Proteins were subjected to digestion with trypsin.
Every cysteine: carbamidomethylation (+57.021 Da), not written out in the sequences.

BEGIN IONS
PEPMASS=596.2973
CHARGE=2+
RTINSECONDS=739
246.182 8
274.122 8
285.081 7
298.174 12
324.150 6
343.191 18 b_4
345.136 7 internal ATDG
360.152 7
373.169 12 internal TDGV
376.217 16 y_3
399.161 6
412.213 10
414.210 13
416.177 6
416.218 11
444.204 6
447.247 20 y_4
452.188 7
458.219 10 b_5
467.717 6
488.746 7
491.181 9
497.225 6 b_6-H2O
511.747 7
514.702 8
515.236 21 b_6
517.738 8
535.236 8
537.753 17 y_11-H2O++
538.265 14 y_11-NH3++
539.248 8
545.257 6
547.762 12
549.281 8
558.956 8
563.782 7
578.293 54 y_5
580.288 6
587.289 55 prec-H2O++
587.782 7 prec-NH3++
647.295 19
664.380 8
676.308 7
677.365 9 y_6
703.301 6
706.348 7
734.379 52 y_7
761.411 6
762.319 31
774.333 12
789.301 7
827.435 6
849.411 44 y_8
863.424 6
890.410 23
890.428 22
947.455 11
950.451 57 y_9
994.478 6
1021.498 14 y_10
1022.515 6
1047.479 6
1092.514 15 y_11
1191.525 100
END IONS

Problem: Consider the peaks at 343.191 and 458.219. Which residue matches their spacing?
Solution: The step is 115.028; aspartate (D) has residue mass 115.027 and matches it.

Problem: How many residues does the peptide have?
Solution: Residue count: 12.

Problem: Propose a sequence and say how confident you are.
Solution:
- VAATDGVMAQTK (99%)

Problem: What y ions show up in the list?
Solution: y3, y4, y5, y6, y7, y8, y9, y10 and y11.